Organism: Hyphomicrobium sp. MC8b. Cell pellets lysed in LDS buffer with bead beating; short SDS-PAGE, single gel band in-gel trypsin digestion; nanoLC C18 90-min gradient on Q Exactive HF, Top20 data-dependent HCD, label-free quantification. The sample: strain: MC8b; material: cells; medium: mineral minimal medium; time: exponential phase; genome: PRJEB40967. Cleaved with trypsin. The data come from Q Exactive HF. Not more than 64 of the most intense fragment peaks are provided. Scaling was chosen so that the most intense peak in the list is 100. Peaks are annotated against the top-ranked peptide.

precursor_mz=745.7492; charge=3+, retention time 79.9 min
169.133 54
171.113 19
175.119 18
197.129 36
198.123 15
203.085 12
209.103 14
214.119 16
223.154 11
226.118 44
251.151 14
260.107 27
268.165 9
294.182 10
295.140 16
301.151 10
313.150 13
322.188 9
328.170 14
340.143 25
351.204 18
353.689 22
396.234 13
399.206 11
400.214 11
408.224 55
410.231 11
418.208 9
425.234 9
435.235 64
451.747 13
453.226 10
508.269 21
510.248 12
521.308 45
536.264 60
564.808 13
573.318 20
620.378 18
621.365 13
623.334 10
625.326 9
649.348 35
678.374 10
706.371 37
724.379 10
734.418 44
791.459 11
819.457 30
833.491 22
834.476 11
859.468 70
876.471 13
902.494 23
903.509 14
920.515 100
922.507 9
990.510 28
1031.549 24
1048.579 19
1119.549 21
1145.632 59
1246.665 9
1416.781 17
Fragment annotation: 920.515 -> y9, 536.264 -> internal PVMAH, 1145.632 -> y11, 408.224 -> y4, 169.133 -> internal PV-CO, 521.308 -> y5, 226.118 -> internal PQ, 734.418 -> y7, 706.371 -> b7, 197.129 -> internal PV, 649.348 -> internal PVMAHI, 819.457 -> b8, 340.143 -> internal MAH, 1031.549 -> y10-NH3, 833.491 -> y8, 353.689 -> b7(2+), 573.318 -> y11(2+), 171.113 -> b2, 1048.579 -> y10, 620.378 -> y6, 351.204 -> y3, 1416.781 -> y14, 214.119 -> internal VN, 295.140 -> internal PQS-H2O, 198.123 -> internal PQ-CO, 328.170 -> internal PVM, 209.103 -> internal AH, 251.151 -> internal HI, 313.150 -> internal PQS, 876.471 -> b9, 564.808 -> y11-NH3(2+), 203.085 -> internal MA, 223.154 -> internal HI-CO, 399.206 -> internal PVMA, 791.459 -> a8, 410.231 -> b8(2+), 678.374 -> a7, 301.151 -> internal SVN, 294.182 -> y2, 453.226 -> internal MAHI, 322.188 -> internal AHI, 1246.665 -> y12, 625.326 -> internal PQSVNV, 268.165 -> b3
Interpretation: GIPVMAHIGLTPQSVNVLGGFK 99%
Modifications: none
Molecular formula: C102H167N27O27S
Precursor error: +0.5 ppm
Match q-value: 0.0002
Measured neutral mass: 2234.226 Da